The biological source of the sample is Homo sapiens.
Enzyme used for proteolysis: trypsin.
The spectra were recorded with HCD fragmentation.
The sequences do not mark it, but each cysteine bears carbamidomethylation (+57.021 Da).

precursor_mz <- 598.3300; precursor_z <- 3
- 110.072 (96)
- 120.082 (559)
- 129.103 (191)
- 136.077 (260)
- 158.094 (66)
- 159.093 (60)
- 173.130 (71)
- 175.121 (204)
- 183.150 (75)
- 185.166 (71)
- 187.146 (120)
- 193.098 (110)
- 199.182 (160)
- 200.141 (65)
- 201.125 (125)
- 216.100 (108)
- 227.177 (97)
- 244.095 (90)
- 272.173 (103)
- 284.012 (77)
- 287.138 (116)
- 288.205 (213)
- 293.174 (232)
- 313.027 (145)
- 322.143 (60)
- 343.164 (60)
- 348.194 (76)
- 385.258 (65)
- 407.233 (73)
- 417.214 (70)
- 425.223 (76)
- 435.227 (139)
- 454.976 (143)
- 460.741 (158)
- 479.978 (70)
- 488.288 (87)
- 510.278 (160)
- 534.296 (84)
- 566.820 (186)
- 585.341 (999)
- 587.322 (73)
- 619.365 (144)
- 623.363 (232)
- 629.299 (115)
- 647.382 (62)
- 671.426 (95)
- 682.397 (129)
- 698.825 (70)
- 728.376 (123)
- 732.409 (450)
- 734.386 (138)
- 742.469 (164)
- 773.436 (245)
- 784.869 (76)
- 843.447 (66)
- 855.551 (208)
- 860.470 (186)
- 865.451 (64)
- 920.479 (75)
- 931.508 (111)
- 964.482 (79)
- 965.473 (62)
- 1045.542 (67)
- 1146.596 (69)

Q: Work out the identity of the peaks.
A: 120.082 [F immonium]; 158.094 [y1-NH3]; 173.130 [a2]; 175.121 [y1]; 201.125 [b2]; 216.100 [internal TN]; 287.138 [internal TNA]; 288.205 [y2]; 293.174 [y5^2+]; 322.143 [internal SSF]; 348.194 [internal SFL]; 407.233 [a4]; 417.214 [b4-H2O]; 435.227 [b4]; 488.288 [y4]; 585.341 [y5]; 647.382 [b6]; 732.409 [y6]; 843.447 [y7-NH3]; 860.470 [y7]; 931.508 [y8]; 1045.542 [y9]; 1146.596 [y10]

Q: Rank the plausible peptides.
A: ISSFLVTNAQFPAEIR
Probability correct: 99%

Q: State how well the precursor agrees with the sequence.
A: Error +9.0 ppm vs. calculated m/z 598.3246.

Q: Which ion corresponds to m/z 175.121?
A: mz=175.121; ion=y1; description=the last residue (R), charge 1+